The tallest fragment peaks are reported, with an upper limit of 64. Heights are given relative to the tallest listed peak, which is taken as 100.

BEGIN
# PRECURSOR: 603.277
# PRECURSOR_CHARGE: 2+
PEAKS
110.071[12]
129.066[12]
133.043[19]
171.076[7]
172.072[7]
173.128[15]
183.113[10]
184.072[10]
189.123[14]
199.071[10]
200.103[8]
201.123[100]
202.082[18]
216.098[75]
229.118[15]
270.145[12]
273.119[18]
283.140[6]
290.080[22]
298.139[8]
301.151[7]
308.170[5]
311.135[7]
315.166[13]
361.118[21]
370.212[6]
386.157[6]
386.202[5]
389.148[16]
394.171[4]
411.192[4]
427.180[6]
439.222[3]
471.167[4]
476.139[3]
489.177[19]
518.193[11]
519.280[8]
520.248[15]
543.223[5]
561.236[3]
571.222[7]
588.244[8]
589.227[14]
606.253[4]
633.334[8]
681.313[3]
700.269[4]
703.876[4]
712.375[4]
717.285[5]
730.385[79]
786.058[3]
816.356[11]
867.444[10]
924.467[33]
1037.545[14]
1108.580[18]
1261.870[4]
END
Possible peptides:
#1 DIC[+57.0215]EAQVNSLG: highly likely
Formula: C48H80N14O20S | Calculated monoisotopic mass: 1204.5394 Da | Cleavages seen: 7 of 10 | Taxon: Bos taurus | Precursor neutral mass: 1204.539 Da | Cleavage: one end was not made by the enzyme | Stretches of unproven order: D1-I2, N8-S9, L10-G11
Peak assignments:
133.04 → imm(C(cam))
189.12 → y2
201.12 → a2
229.12 → b2
283.14 → internal-VNS-H2O
301.15 → internal-VNS
315.17 → internal-NSL
361.12 → internal-C[+57.0215]EA
389.15 → b3
489.18 → internal-C[+57.0215]EAQ
518.19 → b4
561.24 → a5
571.22 → b5-H2O
589.23 → b5
717.29 → b6
816.36 → b7

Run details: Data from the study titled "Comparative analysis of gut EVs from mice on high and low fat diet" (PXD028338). organism=Mus musculus. Recorded for this sample: material: small intestine-derived extracellular vesicles; treatment: high-fat diet; extract: ultracentrifugation and sucrose cushion EV pellet. The digesting enzyme was trypsin. Data were collected on Q Exactive HF.